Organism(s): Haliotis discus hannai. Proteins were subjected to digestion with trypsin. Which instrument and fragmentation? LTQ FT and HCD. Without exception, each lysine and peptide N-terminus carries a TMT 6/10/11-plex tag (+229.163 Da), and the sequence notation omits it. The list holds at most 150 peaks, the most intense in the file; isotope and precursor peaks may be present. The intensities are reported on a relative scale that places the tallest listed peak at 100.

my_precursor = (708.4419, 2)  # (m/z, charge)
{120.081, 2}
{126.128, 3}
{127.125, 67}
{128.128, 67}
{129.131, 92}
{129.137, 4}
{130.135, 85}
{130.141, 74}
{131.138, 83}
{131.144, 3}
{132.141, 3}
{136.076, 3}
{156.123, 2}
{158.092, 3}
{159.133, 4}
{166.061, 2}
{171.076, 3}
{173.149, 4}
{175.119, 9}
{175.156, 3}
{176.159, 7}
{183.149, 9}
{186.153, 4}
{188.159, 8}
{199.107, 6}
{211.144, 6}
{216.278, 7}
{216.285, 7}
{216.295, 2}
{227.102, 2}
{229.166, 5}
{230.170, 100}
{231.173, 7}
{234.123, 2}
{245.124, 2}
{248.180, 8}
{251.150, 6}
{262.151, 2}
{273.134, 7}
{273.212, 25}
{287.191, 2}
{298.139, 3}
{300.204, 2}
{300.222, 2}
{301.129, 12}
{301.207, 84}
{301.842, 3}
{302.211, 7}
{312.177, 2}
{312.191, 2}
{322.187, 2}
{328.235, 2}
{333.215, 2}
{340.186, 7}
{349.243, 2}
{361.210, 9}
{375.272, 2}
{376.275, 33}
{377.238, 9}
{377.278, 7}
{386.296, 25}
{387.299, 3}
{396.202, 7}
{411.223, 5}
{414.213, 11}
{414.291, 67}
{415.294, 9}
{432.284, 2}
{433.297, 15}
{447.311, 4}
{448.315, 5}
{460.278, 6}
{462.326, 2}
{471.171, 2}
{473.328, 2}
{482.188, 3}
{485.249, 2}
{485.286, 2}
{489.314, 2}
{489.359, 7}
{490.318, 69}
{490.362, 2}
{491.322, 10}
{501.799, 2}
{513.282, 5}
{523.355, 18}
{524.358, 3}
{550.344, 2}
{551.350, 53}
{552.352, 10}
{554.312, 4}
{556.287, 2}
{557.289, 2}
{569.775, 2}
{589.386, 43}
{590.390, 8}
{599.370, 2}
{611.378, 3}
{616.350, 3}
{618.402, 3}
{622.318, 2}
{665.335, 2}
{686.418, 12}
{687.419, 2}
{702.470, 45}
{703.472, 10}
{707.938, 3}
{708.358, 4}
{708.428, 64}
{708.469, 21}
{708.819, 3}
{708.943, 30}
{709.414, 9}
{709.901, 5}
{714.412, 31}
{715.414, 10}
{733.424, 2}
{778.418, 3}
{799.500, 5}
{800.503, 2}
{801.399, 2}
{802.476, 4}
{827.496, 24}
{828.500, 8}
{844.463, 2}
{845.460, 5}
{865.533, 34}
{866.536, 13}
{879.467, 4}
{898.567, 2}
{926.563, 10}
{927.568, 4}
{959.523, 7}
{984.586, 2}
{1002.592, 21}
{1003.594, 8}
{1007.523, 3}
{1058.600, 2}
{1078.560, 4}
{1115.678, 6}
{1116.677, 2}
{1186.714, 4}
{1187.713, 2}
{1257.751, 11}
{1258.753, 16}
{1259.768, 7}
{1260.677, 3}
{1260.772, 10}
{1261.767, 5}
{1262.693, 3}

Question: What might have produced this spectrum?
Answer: AIHYLVGGK
Confidence in the match: almost certain, 99%

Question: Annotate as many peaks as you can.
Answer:
- 230.170: intact tag
- 129.131: reporter
- 130.135: reporter
- 301.207: b1+
- 131.138: reporter
- 130.141: reporter
- 490.318: y3+
- 128.128: reporter
- 127.125: reporter
- 414.291: b2+
- 551.350: b3+
- 702.470: y5+
- 589.386: y4+
- 865.533: y6+
- 376.275: y1+
- 714.412: b4+
- 386.296: a2+
- 273.212: a1+
- 827.496: b5+
- 1002.592: y7+
- 523.355: a3+
- 433.297: y2+
- 866.536: y6+ isotope
- 301.129: internal HY
- 686.418: a4+
- 414.213: internal IHY
- 703.472: y5+ isotope
- 926.563: b6+
- 715.414: b4+ isotope
- 552.352: b3+ isotope
- 491.322: y3+ isotope
- 415.294: b2+ isotope
- 590.390: y4+ isotope
- 828.500: b5+ isotope
- 1003.594: y7+ isotope
- 302.211: b1+ isotope
- 231.173: intact tag isotope
- 377.278: y1+ isotope
- 273.134: internal HY-CO
- 251.150: internal IH
- 1115.678: y8+
- 799.500: a5+
- 513.282: internal HYLV
- 129.137: reporter
- 927.568: b6+ isotope
- 131.144: reporter
- 126.128: reporter
- 524.358: a3+ isotope
- 136.076: immonium Y
- 132.141: reporter isotope
- 387.299: a2+ isotope
- 501.799: y7++
- 1116.677: y8+ isotope
- 687.419: a4+ isotope
- 898.567: a6+
- 800.503: a5+ isotope

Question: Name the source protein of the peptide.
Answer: Hemocyanin type 1 (A0A7R6RYX0), residues 198 to 206.

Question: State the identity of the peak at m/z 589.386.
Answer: Identity of m/z 589.386: y4+ - the last 4 residues (VGGK), charge 1+.

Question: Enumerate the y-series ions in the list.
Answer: y1, y2, y3, y4, y5, y6, y7 and y8.

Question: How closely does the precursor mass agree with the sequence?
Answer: The calculated m/z is 708.4424, so the error is -0.7 ppm.